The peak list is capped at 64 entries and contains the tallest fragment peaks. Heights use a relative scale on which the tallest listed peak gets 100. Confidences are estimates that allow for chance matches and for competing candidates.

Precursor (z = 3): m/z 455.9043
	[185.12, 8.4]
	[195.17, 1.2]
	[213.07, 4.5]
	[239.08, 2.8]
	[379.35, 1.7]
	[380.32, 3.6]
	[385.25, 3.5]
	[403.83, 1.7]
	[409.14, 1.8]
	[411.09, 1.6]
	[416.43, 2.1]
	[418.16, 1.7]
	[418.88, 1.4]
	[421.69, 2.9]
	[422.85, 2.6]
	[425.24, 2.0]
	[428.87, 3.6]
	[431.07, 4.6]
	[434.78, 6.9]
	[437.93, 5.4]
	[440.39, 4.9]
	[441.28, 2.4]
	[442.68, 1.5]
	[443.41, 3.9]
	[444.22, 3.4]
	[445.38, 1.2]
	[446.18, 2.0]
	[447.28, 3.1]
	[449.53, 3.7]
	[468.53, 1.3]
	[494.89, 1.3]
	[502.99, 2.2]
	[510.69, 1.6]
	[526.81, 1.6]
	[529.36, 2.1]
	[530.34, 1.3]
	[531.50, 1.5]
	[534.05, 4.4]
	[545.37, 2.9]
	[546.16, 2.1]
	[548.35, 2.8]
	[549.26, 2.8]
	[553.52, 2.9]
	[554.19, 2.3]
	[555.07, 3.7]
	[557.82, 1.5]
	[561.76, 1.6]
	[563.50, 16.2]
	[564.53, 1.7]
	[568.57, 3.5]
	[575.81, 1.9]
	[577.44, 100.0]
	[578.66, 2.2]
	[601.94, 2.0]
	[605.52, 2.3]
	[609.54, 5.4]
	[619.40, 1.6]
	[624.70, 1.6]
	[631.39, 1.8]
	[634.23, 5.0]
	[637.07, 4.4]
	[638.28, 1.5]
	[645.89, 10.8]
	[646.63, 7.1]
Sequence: VISM(+15.99)EKGGNMKR
ID confidence: 65%
Other possibilities: VISMEKGGNM(+15.99)KR - 35%
Observed mass: 1364.691 Da
Peak labels for the first candidate:
* 185.12 = a2
* 213.07 = b2
* 447.28 = b4
* 577.44 = y10(2+)

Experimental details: The sample material stems from Mus musculus. Sample details: strain: C57BL/6J; material: soleus muscle; treatment: hypergravity. Enzyme used for proteolysis: trypsin. Instrument used: LTQ Orbitrap Elite. Fragment masses are of low resolution, good to about 0.5 m/z.